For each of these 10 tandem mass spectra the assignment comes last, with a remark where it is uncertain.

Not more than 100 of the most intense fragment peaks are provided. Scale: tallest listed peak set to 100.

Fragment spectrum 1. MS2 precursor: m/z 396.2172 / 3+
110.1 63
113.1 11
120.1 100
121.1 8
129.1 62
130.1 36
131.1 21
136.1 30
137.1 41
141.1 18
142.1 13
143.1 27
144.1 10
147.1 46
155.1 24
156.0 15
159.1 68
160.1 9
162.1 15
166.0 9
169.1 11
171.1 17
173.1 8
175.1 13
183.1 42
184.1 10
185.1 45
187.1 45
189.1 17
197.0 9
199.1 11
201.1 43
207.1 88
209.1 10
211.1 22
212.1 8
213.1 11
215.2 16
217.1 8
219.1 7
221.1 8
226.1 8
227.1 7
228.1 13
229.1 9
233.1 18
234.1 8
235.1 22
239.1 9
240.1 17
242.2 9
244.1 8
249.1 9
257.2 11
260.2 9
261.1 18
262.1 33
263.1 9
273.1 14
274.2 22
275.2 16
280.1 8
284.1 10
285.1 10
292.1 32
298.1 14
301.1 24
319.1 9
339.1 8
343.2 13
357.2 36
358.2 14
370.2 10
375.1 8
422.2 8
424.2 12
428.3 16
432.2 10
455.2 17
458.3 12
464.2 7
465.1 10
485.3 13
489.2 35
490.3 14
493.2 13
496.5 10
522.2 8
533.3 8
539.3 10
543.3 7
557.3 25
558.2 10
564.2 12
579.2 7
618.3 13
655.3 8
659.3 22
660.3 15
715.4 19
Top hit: ASVLTPYYHK(+8.01)
Chance of being right: 99%
Close rivals: n/a
Modified residues: a heavy SILAC label on K10; Monoisotopic mass: 1185.6274 Da; Precursor mass error: +2.0 ppm; Neutral mass: 1185.630 Da; Order not shown by the fragments: A1-S2, V3-T5
Peak assignments:
- 110.1: imm(H)
- 136.1: imm(Y)
- 137.1: y1-H2O
- 155.1: y1
- 159.1: b2
- 292.1: y2
- 455.2: y3
- 618.3: y4
- 715.4: y5

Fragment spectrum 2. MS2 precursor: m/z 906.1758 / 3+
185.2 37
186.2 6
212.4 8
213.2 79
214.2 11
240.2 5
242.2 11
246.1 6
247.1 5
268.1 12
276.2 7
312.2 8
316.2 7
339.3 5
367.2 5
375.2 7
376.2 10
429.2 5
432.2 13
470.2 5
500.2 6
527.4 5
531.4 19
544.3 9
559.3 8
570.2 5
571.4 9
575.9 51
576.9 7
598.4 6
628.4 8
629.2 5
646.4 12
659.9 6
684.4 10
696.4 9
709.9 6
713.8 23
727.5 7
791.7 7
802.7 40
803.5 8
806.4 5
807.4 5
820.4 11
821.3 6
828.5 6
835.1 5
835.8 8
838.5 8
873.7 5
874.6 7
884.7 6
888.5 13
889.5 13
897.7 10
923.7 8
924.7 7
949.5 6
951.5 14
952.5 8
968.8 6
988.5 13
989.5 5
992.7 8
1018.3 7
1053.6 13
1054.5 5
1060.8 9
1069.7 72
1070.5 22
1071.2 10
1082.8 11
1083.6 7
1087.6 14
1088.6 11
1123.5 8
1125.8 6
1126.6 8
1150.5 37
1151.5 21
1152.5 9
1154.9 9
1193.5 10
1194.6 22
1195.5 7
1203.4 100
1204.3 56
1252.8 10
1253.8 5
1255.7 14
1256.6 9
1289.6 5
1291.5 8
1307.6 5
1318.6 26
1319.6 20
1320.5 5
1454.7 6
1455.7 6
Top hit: VLVPGIPGHHAAIK(+8.01)PAPPQTEQVESK(+8.01)
Chance of being right: 99%
Close rivals: n/a
Modified residues: a heavy SILAC label on K14 and a heavy SILAC label on K26; Monoisotopic mass: 2715.5043 Da; Precursor mass error: +0.5 ppm; Neutral mass: 2715.506 Da; Order not shown by the fragments: V1-L2, G5-I6, P7-G8, H9-I13, P15-A16, P18-Q19, V23-E24, S25-K26
Peak assignments:
- 185.2: a2
- 213.2: b2
- 242.2: y2
- 312.2: b3
- 470.2: y4
- 527.4: y9^2+
- 598.4: y5
- 659.9: y12^2+
- 713.8: y20^3+
- 727.5: y6
- 802.7: y23^3+
- 828.5: y7
- 992.7: y18^2+
- 1053.6: y9
- 1054.5: y9 isotope
- 1069.7: y20^2+
- 1150.5: y10
- 1151.5: y10 isotope
- 1154.9: y22^2+
- 1203.4: y23^2+
- 1252.8: y24^2+
- 1318.6: y12
- 1319.6: y12 isotope
- 1454.7: y13
- 1455.7: y13 isotope

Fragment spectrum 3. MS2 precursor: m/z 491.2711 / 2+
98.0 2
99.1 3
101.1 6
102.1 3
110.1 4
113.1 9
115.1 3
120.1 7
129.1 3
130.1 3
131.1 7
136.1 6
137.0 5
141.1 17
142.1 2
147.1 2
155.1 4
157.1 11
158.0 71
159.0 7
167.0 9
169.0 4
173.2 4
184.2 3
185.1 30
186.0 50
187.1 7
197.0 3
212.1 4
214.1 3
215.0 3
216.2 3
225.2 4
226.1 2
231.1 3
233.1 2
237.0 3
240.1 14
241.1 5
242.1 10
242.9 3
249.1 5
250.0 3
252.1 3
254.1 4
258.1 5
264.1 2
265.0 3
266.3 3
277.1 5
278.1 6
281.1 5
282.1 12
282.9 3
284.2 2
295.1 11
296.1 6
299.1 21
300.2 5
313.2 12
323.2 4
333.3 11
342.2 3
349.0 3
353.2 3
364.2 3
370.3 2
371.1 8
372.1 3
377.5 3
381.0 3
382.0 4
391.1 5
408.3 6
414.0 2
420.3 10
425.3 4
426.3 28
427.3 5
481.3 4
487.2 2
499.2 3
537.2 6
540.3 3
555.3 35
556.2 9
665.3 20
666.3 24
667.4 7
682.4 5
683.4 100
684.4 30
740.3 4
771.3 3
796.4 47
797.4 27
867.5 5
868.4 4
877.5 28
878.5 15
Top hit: NAIQEIQR(+10.01)
Chance of being right: 99%
Close rivals: n/a
Modified residues: a heavy SILAC label on R8; Monoisotopic mass: 980.5279 Da; Precursor mass error: -0.2 ppm; Neutral mass: 980.528 Da; Order not shown by the fragments: none
Peak assignments:
- 158.0: a2
- 167.0: y1-H2O
- 169.0: b2-NH3
- 185.1: y1
- 186.0: b2
- 281.1: b3-H2O
- 282.1: b3-NH3
- 295.1: y2-H2O
- 299.1: b3
- 313.2: y2
- 333.3: y5-H2O^2+
- 408.3: y3-H2O
- 426.3: y3
- 555.3: y4
- 665.3: y5-H2O
- 666.3: y5-NH3
- 667.4: y5-NH3 isotope
- 683.4: y5
- 684.4: y5 isotope
- 796.4: y6
- 797.4: b7
- 867.5: y7

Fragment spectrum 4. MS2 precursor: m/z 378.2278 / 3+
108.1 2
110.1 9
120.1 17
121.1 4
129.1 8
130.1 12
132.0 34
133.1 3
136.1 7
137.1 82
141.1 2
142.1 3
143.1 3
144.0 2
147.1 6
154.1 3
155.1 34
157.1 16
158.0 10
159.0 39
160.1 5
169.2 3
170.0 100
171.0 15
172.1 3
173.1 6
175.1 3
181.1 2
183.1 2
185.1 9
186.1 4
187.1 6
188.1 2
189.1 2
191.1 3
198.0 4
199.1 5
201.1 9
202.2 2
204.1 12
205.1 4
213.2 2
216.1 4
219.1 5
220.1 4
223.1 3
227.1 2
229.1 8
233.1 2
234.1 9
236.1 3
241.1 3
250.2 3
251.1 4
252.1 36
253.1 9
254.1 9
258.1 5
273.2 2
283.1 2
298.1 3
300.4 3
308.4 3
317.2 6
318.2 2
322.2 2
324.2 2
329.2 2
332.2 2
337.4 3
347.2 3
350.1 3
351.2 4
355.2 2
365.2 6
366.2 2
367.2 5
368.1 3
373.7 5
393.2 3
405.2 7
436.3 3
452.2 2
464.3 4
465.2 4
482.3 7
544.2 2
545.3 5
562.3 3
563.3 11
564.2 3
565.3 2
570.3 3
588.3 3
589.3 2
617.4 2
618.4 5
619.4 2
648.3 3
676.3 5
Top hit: no confident match
Neutral mass: 1131.662 Da

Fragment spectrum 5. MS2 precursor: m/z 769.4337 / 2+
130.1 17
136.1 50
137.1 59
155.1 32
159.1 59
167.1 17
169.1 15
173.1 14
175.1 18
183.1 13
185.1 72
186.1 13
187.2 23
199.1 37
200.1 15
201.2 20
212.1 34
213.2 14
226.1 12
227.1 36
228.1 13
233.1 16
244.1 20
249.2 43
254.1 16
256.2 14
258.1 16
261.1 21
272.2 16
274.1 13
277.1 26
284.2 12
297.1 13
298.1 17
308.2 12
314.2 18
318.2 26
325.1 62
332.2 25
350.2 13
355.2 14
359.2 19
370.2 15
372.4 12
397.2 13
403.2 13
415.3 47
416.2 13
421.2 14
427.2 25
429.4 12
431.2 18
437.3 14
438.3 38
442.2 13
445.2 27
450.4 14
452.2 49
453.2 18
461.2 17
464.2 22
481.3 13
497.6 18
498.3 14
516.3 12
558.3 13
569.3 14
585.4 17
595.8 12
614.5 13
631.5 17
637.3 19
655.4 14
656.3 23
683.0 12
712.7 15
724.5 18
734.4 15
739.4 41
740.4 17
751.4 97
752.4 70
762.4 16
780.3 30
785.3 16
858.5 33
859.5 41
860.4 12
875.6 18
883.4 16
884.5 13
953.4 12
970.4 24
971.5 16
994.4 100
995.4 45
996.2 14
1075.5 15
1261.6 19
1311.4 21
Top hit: IYADSLK(+8.01)PNIPYK(+8.01)
Chance of being right: 99%
Close rivals: n/a
Modified residues: a heavy SILAC label on K7 and a heavy SILAC label on K13; Monoisotopic mass: 1536.8523 Da; Precursor mass error: +0.4 ppm; Neutral mass: 1536.853 Da; Order not shown by the fragments: I1-Y2, A3-D4, S5-L6, P8-I10
Peak assignments:
- 136.1: imm(Y)
- 137.1: y1-H2O
- 155.1: y1
- 249.2: a2
- 277.1: b2
- 318.2: y2
- 370.2: y6^2+
- 397.2: y3-H2O
- 415.3: y3
- 416.2: y3 isotope
- 438.3: y7^2+
- 445.2: b4-H2O
- 631.5: y11^2+
- 739.4: y6
- 740.4: y6 isotope
- 875.6: y7
- 1075.5: y9
- 1261.6: y11

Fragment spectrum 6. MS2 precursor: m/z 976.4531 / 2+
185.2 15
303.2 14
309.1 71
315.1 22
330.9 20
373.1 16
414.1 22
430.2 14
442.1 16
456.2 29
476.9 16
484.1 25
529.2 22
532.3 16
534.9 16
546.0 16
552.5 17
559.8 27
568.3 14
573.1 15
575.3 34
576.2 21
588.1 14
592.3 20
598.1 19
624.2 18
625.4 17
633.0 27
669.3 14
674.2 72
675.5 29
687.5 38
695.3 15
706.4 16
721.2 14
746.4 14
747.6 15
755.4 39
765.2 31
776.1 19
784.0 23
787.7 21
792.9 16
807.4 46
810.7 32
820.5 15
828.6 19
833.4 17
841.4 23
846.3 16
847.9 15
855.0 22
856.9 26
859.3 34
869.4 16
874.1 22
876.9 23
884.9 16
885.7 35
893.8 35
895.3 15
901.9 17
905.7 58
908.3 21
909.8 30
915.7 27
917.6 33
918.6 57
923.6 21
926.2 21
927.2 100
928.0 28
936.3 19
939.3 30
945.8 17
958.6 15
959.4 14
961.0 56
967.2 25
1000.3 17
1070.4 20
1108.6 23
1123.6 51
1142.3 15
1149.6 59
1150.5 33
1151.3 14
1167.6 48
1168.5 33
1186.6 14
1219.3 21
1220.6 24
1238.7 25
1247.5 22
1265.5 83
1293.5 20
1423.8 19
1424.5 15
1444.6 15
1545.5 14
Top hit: VGEQDSAPTQEK(+8.01)PTS(+79.97)PGK(+8.01)
Chance of being right: 98%
Close rivals: n/a
Modified residues: a heavy SILAC label on K12, phosphorylation on S15 and a heavy SILAC label on K18; Monoisotopic mass: 1950.8907 Da; Precursor mass error: +0.5 ppm; Neutral mass: 1950.892 Da; Order not shown by the fragments: V1-Q4, S6-A7, T9-Q10, P13-S15, P16-K18
Peak assignments:
- 309.1: y3
- 414.1: b4
- 529.2: b5
- 598.1: b6-H2O
- 669.3: b7-H2O
- 674.2: y6
- 687.5: b7
- 841.4: y8-H3PO4
- 939.3: y8
- 967.2: p-H2O^2+
- 1070.4: y10-H3PO4
- 1142.3: b11
- 1167.6: y11-H3PO4
- 1168.5: y10
- 1238.7: y12-H3PO4
- 1265.5: y11
- 1423.8: y13

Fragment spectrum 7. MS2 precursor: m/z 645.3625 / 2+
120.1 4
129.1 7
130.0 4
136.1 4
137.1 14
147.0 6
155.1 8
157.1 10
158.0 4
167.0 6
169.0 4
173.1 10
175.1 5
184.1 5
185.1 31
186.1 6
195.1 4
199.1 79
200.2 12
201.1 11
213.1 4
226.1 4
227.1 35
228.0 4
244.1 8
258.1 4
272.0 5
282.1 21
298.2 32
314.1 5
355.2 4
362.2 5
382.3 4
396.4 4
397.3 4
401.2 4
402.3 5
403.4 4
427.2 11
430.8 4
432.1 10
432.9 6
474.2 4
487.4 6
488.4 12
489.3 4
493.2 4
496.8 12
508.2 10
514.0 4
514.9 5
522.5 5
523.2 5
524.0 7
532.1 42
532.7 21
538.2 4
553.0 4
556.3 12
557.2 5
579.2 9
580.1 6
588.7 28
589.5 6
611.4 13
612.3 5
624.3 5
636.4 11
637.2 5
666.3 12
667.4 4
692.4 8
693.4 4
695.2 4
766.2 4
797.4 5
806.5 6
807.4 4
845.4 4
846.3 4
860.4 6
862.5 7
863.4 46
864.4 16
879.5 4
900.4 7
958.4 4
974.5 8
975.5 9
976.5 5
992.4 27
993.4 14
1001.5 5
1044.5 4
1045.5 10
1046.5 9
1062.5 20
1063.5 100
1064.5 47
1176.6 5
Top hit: LIAEGNK(+8.01)EELR(+10.01)
Chance of being right: 99%
Close rivals: n/a
Modified residues: a heavy SILAC label on K7 and a heavy SILAC label on R11; Monoisotopic mass: 1288.7106 Da; Precursor mass error: -0.1 ppm; Neutral mass: 1288.710 Da; Order not shown by the fragments: A3-E4, E8-L10
Peak assignments:
- 167.0: y1-H2O
- 185.1: y1
- 199.1: a2
- 227.1: b2
- 298.2: y2 or b3
- 427.2: y3 or b4
- 432.1: y7^2+ or b8^2+
- 496.8: y8^2+ or b9^2+
- 532.1: y9^2+
- 556.3: y4
- 557.2: y4 isotope
- 588.7: y10^2+
- 636.4: p-H2O^2+
- 692.4: y5
- 693.4: y5 isotope
- 806.5: y6
- 807.4: y6 isotope
- 863.4: y7
- 864.4: y7 isotope
- 975.5: b9-NH3 or y8-NH3
- 992.4: y8 or b9
- 1045.5: y9-H2O
- 1046.5: y9-H2O isotope
- 1063.5: y9
- 1064.5: y9 isotope
- 1176.6: y10

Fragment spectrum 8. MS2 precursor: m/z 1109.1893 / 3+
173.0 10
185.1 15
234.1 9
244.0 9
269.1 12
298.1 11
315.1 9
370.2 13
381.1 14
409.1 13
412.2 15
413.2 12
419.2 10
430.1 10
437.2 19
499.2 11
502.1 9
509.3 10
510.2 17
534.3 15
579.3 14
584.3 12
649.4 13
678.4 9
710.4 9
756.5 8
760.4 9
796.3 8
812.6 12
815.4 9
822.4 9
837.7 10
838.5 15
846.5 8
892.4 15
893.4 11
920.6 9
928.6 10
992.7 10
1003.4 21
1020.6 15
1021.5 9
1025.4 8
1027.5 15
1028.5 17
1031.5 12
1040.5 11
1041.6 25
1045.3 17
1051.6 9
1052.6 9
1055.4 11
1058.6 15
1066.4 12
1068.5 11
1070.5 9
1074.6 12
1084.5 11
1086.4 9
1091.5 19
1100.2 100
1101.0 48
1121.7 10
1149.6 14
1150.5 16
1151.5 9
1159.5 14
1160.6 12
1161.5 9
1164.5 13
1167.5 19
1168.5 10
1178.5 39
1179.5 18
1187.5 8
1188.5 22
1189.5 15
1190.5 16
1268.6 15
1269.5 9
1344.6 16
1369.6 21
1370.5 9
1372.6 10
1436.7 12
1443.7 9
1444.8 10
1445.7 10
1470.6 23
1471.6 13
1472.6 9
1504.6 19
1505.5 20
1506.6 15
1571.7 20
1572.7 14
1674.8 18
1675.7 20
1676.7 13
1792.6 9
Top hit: GNK(+8.01)EFGDQAEAAQDATLTTTTFQNEDEK(+8.01)NK(+8.01)
Chance of being right: 99%
Close rivals: n/a
Modified residues: a heavy SILAC label on K3, a heavy SILAC label on K28 and a heavy SILAC label on K30; Monoisotopic mass: 3324.5444 Da; Precursor mass error: +0.5 ppm; Neutral mass: 3324.546 Da; Order not shown by the fragments: G1-E4, G6-E10, A12-L17, F22-Q23, N24-E25, E27-K28, N29-K30
Peak assignments:
- 269.1: y2
- 419.2: b4-H2O
- 437.2: b4
- 534.3: y4
- 584.3: b5
- 649.4: y5
- 760.4: y6-H2O
- 892.4: y7
- 928.6: b18^2+
- 1003.4: y8-NH3
- 1020.6: y8 or b20-H2O^2+
- 1084.5: b10
- 1086.4: y19^2+
- 1121.7: y20^2+
- 1150.5: y9-NH3
- 1151.5: y9-NH3 isotope
- 1167.5: y9
- 1168.5: y9 isotope
- 1268.6: y10
- 1269.5: y10 isotope
- 1369.6: y11
- 1370.5: y11 isotope
- 1470.6: y12
- 1471.6: y12 isotope
- 1571.7: y13
- 1572.7: y13 isotope

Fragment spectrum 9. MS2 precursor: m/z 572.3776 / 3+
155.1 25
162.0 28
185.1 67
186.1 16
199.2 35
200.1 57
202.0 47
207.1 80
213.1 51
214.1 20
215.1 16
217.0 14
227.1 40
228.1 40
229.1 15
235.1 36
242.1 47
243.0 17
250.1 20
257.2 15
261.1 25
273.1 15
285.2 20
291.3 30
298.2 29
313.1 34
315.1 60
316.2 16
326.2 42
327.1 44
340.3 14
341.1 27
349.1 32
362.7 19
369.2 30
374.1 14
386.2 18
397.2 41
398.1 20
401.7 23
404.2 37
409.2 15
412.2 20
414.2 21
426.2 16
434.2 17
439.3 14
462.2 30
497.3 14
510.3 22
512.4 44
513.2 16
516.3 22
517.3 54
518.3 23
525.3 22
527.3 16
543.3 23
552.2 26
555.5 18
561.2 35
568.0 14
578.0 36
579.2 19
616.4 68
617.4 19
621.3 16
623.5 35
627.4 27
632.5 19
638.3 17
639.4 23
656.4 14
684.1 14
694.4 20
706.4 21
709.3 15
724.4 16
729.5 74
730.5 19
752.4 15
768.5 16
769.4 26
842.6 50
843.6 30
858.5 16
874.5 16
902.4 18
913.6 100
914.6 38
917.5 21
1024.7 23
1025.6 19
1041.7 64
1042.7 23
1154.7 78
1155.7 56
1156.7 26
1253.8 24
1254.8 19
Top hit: FSNLVLQALLVLLK(+8.01)K(+8.01)
Chance of being right: 99%
Close rivals: n/a
Modified residues: a heavy SILAC label on K14 and a heavy SILAC label on K15; Monoisotopic mass: 1714.1092 Da; Precursor mass error: +1.1 ppm; Neutral mass: 1714.111 Da; Order not shown by the fragments: F1-S2
Peak assignments:
- 155.1: y1
- 207.1: a2
- 217.0: b2-H2O
- 235.1: b2
- 291.3: y2
- 349.1: b3
- 386.2: y3-H2O
- 401.7: b7^2+
- 404.2: y3
- 434.2: a4
- 462.2: b4
- 517.3: y4
- 518.3: y4 isotope
- 543.3: b5-H2O
- 561.2: b5
- 578.0: y10^2+
- 616.4: y5
- 617.4: y5 isotope
- 627.4: y11^2+
- 656.4: b12^2+
- 684.1: y12^2+
- 729.5: y6
- 730.5: y6 isotope
- 842.6: y7
- 843.6: y7 isotope
- 913.6: y8
- 914.6: y8 isotope
- 1024.7: y9-NH3
- 1041.7: y9
- 1042.7: y9 isotope
- 1154.7: y10
- 1155.7: y10 isotope
- 1253.8: y11
- 1254.8: y11 isotope

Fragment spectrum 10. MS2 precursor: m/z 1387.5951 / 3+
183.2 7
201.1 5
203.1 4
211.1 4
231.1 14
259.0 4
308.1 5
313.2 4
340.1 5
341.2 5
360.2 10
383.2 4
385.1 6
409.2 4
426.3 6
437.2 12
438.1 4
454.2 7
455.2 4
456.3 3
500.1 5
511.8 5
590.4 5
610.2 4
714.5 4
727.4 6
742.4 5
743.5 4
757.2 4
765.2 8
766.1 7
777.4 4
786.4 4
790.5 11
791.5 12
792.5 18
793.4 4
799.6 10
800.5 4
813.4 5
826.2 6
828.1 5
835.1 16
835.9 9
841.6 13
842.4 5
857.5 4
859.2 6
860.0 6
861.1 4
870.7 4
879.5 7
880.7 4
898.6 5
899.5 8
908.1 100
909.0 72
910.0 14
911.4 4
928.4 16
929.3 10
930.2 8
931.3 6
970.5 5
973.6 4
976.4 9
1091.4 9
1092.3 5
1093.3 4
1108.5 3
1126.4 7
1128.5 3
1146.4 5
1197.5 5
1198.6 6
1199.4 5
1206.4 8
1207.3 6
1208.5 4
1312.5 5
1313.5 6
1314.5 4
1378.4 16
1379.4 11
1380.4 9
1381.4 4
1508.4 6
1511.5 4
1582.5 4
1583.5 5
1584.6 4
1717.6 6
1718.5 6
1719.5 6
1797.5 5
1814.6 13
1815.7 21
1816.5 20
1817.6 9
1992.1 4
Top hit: no peptide assigned
Neutral mass: 4159.763 Da

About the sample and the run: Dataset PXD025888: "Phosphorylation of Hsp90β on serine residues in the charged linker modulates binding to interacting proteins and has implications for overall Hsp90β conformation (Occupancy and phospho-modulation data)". Sample from Homo sapiens. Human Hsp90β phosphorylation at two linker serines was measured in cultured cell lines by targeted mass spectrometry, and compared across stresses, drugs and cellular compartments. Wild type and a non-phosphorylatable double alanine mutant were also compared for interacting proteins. Instrument = Orbitrap Fusion. MS2 resolution: low (0.5 m/z tolerance).